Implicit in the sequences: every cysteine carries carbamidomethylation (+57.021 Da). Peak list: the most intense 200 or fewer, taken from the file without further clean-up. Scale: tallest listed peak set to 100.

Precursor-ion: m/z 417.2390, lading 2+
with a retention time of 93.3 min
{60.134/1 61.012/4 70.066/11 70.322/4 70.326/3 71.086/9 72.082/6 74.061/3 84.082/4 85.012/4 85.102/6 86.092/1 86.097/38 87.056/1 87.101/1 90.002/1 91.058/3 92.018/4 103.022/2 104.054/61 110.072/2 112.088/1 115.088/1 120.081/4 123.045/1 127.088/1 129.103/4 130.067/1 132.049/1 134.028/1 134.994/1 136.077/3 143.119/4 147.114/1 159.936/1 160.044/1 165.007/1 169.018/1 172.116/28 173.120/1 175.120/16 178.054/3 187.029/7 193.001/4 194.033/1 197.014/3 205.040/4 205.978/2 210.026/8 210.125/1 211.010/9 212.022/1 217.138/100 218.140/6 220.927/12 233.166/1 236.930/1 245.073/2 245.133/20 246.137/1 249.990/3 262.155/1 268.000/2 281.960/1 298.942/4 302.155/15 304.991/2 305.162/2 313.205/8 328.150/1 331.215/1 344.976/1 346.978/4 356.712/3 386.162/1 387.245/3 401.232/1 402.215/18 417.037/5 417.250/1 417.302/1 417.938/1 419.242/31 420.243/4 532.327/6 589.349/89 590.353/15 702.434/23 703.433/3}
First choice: MLGLPFR
Chance of being right: 99%
Elemental formula: C39H64N10O8S
Calculated monoisotopic mass: 832.4629 Da
Measured neutral mass: 832.463 Da
Labelled peaks: 175.120 -> y1 +R, 419.242 -> y3 +PF, 532.327 -> y4 +L, 589.349 -> y5 +G, 702.434 -> y6 +L, 245.133 -> b2 +ML, 302.155 -> b3 +G, 305.162 -> y2-NH3, 401.232 -> y3-H2O, 402.215 -> y3-NH3, 217.138 -> a2, 70.066 -> immonium P, 86.097 -> immonium L/I, 104.054 -> immonium M, 112.088 -> immonium R-NH3, 120.081 -> immonium F, 87.101 -> immonium L/I 13C, 218.140 -> a2 13C, 246.137 -> b2 13C, 420.243 -> y3 13C, 590.353 -> y5 13C, 703.433 -> y6 13C

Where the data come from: Peptides were produced with trypsin as the protease. The mass spectrometer used for acquisition was Q Exactive.